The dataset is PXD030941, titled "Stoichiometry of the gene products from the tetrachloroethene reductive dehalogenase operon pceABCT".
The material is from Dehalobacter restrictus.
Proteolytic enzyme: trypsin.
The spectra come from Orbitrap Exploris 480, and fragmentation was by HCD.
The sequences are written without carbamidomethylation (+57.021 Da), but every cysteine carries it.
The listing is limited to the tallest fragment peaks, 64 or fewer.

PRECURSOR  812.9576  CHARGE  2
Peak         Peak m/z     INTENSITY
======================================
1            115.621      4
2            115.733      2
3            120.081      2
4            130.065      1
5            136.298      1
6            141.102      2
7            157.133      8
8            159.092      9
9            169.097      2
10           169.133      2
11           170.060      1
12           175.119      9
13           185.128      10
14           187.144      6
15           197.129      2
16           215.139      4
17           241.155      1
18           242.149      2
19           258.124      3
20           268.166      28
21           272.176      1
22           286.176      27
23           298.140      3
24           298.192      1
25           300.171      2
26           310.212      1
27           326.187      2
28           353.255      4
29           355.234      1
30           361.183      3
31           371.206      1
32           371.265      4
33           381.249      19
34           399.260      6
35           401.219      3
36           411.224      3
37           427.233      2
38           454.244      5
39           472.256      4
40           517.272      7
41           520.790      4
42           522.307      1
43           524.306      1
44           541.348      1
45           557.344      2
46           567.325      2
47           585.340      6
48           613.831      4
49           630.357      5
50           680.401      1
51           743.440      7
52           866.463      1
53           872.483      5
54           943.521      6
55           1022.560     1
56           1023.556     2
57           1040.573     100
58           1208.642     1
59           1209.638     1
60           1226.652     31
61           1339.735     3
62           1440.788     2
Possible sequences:
#1 AITIWPAEILGVADR - 99%
Monoisotopic mass: 1623.8984 Da; Share of listed intensity explained: 88%; Taxon: Dehalobacter restrictus; Order taken from the database: A1-I2, G11-V12, A13-D14
Marked peaks:
mz,ion
175.119,y1 +R
361.183,y3 +AD
517.272,y5 +GV
630.357,y6 +L
743.440,y7 +I
872.483,y8 +E
943.521,y9 +A
1040.573,y10 +P
520.790,y10++
1226.652,y11 +W
613.831,y11++
1339.735,y12 +I
1440.788,y13 +T
185.128,b2 +AI
286.176,b3 +T
399.260,b4 +I
585.340,b5 +W
1022.560,y10-H2O
1208.642,y11-H2O
268.166,b3-H2O
381.249,b4-H2O
567.325,b5-H2O
157.133,a2
371.265,a4
557.344,a5
141.102,internal-PA-CO
169.097,internal-PA
187.144,internal-IT-CO
197.129,internal-IT-H2O
215.139,internal-IT
272.176,internal-IW-CO
298.140,internal-PAE
300.171,internal-IW
401.219,internal-TIW
411.224,internal-PAEI
524.306,internal-PAEIL
159.092,imm. W
1209.638,y11-H2O iso1